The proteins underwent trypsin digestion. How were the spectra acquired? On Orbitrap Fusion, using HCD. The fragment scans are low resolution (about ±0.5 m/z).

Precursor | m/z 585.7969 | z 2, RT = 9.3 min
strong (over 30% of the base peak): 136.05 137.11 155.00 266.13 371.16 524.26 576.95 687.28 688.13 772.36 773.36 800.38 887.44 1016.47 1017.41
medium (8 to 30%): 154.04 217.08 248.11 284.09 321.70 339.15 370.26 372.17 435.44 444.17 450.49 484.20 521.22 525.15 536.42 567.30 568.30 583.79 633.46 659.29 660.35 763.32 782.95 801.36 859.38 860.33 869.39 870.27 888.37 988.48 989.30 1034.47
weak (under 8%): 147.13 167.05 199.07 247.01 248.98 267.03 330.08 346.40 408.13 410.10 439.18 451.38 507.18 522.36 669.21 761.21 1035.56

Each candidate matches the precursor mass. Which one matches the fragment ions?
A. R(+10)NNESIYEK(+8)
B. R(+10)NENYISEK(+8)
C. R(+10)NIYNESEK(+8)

Candidate B. Counting the matched b and y ions gives 6 for A, 12 for B and 7 for C.

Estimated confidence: 0.99
Annotated peaks:
m/z 136.05: Imm-Y
m/z 137.11: y1-H2O
m/z 155.00: y1
m/z 266.13: y2-H2O
m/z 284.09: y2
m/z 371.16: y3
m/z 372.17: y3 iso1
m/z 410.10: b3
m/z 444.17: b7++
m/z 484.20: y4
m/z 507.18: b4-NH3
m/z 524.26: b4
m/z 525.15: b4 iso1
m/z 576.95: precursor-H2O++
m/z 659.29: a5
m/z 669.21: b5-H2O
m/z 687.28: b5
m/z 688.13: b5 iso1
m/z 800.38: b6
m/z 801.36: b6 iso1
m/z 859.38: a7
m/z 869.39: b7-H2O
m/z 870.27: b7-H2O iso1
m/z 887.44: b7
m/z 888.37: b7 iso1
m/z 988.48: a8
m/z 1016.47: b8
m/z 1017.41: b8 iso1